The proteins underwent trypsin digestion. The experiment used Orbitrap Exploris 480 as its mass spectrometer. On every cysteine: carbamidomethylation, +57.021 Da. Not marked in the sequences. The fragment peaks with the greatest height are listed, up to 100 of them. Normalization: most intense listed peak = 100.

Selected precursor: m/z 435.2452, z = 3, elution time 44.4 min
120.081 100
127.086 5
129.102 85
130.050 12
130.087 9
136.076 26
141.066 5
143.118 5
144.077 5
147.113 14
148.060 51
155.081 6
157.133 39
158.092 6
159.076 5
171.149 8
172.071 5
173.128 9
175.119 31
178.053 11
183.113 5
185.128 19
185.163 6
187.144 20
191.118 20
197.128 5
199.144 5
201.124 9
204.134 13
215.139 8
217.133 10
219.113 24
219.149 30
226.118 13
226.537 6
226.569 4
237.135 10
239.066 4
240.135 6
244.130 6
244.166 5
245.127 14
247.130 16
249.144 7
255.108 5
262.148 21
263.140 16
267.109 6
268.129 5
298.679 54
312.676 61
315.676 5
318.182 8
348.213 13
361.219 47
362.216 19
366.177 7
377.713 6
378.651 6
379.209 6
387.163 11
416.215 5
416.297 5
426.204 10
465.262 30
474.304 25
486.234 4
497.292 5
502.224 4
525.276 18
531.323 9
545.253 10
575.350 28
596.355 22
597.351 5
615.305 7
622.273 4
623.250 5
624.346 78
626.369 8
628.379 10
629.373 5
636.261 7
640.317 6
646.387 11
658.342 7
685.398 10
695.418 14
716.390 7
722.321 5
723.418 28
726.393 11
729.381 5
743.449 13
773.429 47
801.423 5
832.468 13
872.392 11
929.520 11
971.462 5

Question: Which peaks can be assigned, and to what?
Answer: 158.092 y1-NH3, 159.076 a2, 175.119 y1, 245.127 y2-NH3, 262.148 y2, 361.219 y3, 426.204 b4-H2O, 474.304 y4, 545.253 b5, 575.350 y5, 628.379 y6-H2O, 629.373 y6-NH3, 646.387 y6, 658.342 b6, 729.381 b7

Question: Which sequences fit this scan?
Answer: ADKETLATLVSR
Reliability: very strong
Probable co-eluting peptide: NGTVPFLRPDGK (3+), giving 147.113 y1, 172.071 b2, 204.134 y2, 416.215 y4, 685.398 y6, 832.468 y7, 929.520 y8